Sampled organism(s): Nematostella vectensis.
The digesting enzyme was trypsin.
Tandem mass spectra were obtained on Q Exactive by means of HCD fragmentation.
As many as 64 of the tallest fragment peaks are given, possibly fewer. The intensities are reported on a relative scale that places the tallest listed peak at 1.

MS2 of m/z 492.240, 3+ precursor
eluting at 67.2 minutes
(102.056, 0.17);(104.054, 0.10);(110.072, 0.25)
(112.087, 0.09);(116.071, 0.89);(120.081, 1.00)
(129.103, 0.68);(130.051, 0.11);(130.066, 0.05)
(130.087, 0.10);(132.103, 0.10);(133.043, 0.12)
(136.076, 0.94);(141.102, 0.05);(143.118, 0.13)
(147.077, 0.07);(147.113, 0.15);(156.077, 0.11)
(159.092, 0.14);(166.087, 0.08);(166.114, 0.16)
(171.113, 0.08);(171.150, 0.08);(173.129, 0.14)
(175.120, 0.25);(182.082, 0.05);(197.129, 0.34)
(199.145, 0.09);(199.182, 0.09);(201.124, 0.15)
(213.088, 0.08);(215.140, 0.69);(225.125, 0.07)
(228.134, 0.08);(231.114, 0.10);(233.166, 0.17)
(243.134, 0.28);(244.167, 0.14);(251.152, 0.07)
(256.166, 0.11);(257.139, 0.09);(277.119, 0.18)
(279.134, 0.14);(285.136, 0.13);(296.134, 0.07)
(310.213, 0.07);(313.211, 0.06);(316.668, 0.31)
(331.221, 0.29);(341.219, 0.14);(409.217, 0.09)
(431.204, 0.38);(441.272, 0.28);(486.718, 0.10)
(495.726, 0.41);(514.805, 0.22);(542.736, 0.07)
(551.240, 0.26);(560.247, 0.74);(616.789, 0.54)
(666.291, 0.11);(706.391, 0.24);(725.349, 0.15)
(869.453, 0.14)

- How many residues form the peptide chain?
  The peptide has 12 residues.

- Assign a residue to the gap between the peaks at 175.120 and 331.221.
  That is a gap of 156.101, so it matches arginine (R) (residue mass 156.101).

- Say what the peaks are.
  175.120  y1 +R
331.221  y2 +R
166.114  y2++
316.668  y4++ +WD
431.204  y7++ +GGD
495.726  y8++ +E
560.247  y9++ +E
616.789  y10++ +I
243.134  b2 +EL
313.211  y2-H2O
486.718  y8-H2O++
551.240  y9-H2O++
225.125  b2-H2O
102.056  a1
215.140  a2
112.087  R-NH3 immonium
159.092  W immonium

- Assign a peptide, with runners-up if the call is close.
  {"ELIEEGGDWDRR": "99%"}

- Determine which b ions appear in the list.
  b2.

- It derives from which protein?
  26S proteasome non-ATPase regulatory subunit 6 (NEMVEDRAFT_v1g195005, A7SZN8), residues 166 to 177.